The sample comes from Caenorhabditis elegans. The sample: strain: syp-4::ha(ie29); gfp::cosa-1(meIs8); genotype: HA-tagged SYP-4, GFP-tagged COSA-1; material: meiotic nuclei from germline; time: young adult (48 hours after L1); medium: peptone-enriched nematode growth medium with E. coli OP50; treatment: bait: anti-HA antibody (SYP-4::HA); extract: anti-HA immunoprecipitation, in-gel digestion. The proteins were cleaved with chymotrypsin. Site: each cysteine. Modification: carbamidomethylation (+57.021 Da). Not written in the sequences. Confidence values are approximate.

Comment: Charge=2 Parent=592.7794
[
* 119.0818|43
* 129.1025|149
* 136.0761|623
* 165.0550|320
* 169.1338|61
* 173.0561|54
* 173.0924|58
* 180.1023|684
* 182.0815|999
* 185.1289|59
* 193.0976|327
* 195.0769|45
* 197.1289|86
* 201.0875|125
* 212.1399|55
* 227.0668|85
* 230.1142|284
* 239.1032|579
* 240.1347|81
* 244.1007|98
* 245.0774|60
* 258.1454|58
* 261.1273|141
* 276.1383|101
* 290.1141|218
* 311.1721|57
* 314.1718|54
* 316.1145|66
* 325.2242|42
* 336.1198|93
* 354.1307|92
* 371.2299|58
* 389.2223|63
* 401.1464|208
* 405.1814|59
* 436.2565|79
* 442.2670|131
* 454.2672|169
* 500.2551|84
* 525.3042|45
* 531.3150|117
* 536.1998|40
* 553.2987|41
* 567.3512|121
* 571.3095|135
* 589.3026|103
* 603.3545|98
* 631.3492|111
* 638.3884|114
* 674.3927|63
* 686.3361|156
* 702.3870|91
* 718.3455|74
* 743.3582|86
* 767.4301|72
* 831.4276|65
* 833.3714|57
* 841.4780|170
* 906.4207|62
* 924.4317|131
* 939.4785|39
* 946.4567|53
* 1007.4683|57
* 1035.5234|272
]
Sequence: LM(+15.99)KELAEDGY, probability 99%
Modifications: oxidation on M2 | Elemental formula: C51H81N11O19S | Calculated mass: 1183.5431 Da | Explained intensity: 49% | Bonds covered: 7 of 9 | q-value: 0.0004 | Taxon: Caenorhabditis elegans | Precursor neutral mass: 1183.544 Da | Order taken from the database: L1-M2, E4-L5
Peak annotations: 182.0815 [y1 +Y] | 239.1032 [y2 +G] | 354.1307 [y3 +D] | 924.4317 [y8] | 261.1273 [b2 +LM(+15.99)] | 389.2223 [b3 +K] | 631.3492 [b5 +EL] | 702.3870 [b6 +A] | 831.4276 [b7 +E] | 946.4567 [b8 +D] | 336.1198 [y3-H2O] | 536.1998 [y5-H2O] | 906.4207 [y8-H2O] | 1007.4683 [y9-CH4SO] | 197.1289 [b2-CH4SO] | 325.2242 [b3-CH4SO] | 454.2672 [b4-CH4SO] | 500.2551 [b4-H2O] | 567.3512 [b5-CH4SO] | 638.3884 [b6-CH4SO] | 767.4301 [b7-CH4SO] | 939.4785 [b9-CH4SO] | 603.3545 [a5] | 674.3927 [a6] | 314.1718 [ELA internal] | 316.1145 [AED internal] | 371.2299 [KEL internal] | 405.1814 [M(+15.99)KE internal] | 442.2670 [KELA internal] | 136.0761 [imm(Y)]